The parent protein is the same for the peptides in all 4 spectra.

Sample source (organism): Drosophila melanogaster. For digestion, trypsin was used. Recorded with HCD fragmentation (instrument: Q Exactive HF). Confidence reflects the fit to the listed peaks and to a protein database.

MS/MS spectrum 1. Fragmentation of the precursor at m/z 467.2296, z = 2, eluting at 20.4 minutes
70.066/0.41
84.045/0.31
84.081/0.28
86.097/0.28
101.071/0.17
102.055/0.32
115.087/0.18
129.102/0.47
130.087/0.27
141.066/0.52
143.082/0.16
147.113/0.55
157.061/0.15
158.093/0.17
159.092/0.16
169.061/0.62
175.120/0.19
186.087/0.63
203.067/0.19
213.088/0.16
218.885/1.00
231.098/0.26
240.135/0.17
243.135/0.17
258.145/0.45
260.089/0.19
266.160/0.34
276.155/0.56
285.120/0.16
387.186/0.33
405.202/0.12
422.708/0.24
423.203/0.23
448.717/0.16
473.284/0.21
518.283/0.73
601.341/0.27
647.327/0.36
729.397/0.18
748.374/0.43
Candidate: ANTELEEK (almost certain, 99%)
Interpreted peaks: 147.113 y1, 276.155 y2, 405.202 y3, 518.283 y4, 647.327 y5, 748.374 y6, 186.087 b2, 129.102 y1-H2O, 130.087 y1-NH3, 258.145 y2-H2O, 387.186 y3-H2O, 422.708 y7-H2O++, 423.203 y7-NH3++, 169.061 b2-NH3, 158.093 a2, 213.088 int TE-H2O, 231.098 int TE, 243.135 int EL, 84.045 Imm-E-H2O, 84.081 Imm-K-NH3, 86.097 Imm-L/I, 102.055 Imm-E
Likely also present: SDGAQANLR [z=2] - 175.120 y1, 203.067 b2, 260.089 b3, 473.284 y4, 601.341 y5, 729.397 y7

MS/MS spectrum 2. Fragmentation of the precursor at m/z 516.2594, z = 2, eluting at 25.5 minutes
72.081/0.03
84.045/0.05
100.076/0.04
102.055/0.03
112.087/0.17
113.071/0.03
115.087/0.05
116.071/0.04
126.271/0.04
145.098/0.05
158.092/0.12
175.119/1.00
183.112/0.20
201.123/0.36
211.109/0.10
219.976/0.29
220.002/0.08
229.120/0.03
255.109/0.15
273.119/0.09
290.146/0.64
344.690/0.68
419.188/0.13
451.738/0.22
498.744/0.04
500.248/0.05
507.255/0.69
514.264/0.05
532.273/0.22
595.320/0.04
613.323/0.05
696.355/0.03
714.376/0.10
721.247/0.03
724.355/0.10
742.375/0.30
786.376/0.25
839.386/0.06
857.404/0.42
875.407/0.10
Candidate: EVDRLEDR (almost certain, 99%)
Interpreted peaks: 175.119 y1, 290.146 y2, 419.188 y3, 532.273 y4, 344.690 y5++, 451.738 y7++, 229.120 b2, 500.248 b4, 742.375 b6, 857.404 b7, 158.092 y1-NH3, 273.119 y2-NH3, 514.264 y4-H2O, 786.376 y6-NH3, 211.109 b2-H2O, 595.320 b5-H2O, 724.355 b6-H2O, 839.386 b7-H2O, 102.055 a1, 201.123 a2, 714.376 a6, 507.255 precursor-H2O++, 72.081 Imm-V, 84.045 Imm-E-H2O, 112.087 Imm-R-NH3

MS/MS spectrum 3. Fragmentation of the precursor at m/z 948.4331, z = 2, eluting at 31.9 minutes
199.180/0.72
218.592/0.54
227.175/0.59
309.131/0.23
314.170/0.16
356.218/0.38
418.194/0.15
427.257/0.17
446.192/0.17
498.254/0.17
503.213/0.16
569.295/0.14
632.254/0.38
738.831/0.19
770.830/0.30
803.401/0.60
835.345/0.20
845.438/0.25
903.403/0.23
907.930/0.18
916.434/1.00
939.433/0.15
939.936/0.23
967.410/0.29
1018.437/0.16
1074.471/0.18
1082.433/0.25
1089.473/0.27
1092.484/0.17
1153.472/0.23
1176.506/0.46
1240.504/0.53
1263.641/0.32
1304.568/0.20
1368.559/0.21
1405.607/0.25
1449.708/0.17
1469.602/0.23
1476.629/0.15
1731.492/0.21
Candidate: LLEATQSADENNRM(+15.99)C(+57.02)K (almost certain, 99%)
Interpreted peaks: 967.410 y7, 1082.433 y8, 1153.472 y9, 1240.504 y10, 1368.559 y11, 1469.602 y12, 770.830 y13++, 835.345 y14++, 227.175 b2, 356.218 b3, 427.257 b4, 903.403 y7-CH4SO, 1018.437 y8-CH4SO, 1089.473 y9-CH4SO, 1176.506 y10-CH4SO, 1304.568 y11-CH4SO, 1405.607 y12-CH4SO, 738.831 y13-CH4SO++, 199.180 a2, 916.434 precursor-CH4SO++, 939.433 precursor-H2O++, 314.170 int LEA, 939.936 precursor-H2O++ iso1

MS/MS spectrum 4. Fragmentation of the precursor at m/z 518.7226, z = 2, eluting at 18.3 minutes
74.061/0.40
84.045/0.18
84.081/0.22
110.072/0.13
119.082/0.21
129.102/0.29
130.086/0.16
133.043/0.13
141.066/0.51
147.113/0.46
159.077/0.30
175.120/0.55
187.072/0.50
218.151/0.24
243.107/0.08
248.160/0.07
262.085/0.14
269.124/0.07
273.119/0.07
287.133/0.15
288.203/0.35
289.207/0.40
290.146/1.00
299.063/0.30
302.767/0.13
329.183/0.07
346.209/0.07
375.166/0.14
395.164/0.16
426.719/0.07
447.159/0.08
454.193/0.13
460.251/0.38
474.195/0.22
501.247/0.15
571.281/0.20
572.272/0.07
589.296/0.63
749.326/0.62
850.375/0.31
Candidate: ADTC(+57.02)ENQAK (almost certain, 99%)
Interpreted peaks: 147.113 y1, 218.151 y2, 346.209 y3, 460.251 y4, 589.296 y5, 749.326 y6, 375.166 y6++, 850.375 y7, 187.072 b2, 129.102 y1-H2O, 130.086 y1-NH3, 329.183 y3-NH3, 571.281 y5-H2O, 572.272 y5-NH3, 474.195 y8-H2O++, 159.077 a2, 243.107 int NQ, 262.085 int TC(+57.02), 74.061 Imm-T, 84.045 Imm-E-H2O, 84.081 Imm-K-NH3, 133.043 Imm-C(cam)

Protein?
Tropomyosin-2 (Tm2, P09491).

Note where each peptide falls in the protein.
ADTCENQAK (22-30), ANTELEEK (67-74), LLEATQSADENNRMCK (113-128), EVDRLEDR (252-259).

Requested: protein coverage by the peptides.
Of 284 residues, they cover 41 (14%).